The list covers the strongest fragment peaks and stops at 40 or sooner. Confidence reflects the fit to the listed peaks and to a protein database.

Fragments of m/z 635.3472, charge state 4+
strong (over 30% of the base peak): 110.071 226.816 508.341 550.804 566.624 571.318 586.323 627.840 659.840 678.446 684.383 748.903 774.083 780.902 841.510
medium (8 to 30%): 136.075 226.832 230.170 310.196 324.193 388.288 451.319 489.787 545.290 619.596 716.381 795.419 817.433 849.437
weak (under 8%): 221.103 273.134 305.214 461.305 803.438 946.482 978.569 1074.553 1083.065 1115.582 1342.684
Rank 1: (tmtpro)-GREPQLDAM(ox)LEHYGIK(tmtpro)G, probability 99%
Share of listed intensity explained: 56% | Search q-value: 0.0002 | Residues whose order the peaks leave open: G1-E3, P4-D7, G14-I15, K16-G17
Peaks accounted for:
  110.071 imm. H
  136.075 imm. Y
  305.214 tag ion
  324.193 b3++
  489.787 y6++
  508.341 y2
  550.804 b7++
  566.624 b12+++
  586.323 b8++
  659.840 b9++
  678.446 y4
  716.381 b10++
  780.902 b11++
  841.510 y5
  849.437 b12++
  978.569 y6

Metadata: Enzyme: trypsin. The instrument used was Orbitrap Fusion Lumos.